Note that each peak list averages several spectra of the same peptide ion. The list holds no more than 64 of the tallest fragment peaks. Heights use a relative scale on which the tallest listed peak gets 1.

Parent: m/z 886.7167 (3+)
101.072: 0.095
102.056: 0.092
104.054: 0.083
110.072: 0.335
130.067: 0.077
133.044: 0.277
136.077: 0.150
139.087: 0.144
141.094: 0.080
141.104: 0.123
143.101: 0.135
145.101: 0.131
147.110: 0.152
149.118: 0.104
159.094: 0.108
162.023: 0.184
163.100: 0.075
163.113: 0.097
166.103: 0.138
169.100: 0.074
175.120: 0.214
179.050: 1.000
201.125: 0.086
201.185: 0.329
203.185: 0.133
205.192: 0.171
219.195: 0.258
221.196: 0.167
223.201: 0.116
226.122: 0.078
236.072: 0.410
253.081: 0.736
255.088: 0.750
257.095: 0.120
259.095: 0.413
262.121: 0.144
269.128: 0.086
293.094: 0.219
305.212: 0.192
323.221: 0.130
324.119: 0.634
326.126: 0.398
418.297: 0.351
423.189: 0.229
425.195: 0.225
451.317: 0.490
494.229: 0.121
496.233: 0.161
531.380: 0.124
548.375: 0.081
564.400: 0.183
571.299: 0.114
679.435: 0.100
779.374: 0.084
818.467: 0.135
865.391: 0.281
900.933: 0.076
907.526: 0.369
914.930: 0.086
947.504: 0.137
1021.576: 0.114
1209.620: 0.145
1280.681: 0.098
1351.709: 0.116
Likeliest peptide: (itraq8)-LIGDDEHGWDDDGVFNFEGGC(cam), 99%
Calculated mass: 2657.1283 Da | Explained intensity: 30% | Source protein: Phosphoenolpyruvate carboxykinase (ATP) (pckA, P22259) | Position in protein: 265-285 | Stretches of unproven order: G3-D5, H7-G8, W9-D11, D12-G13, F15-E18
Ion assignments:
179.050	y1
236.072	y2
418.297	b1
110.072	H immonium
865.391	b13^2
133.044	C(cam) immonium
293.094	y3
305.212	intact tag
947.504	b6
818.467	b5
531.380	b2
571.299	b8^2
159.094	W immonium
102.056	E immonium
914.930	b14^2
779.374	b11^2

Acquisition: Origin (species): Escherichia coli. Fragmentation = HCD.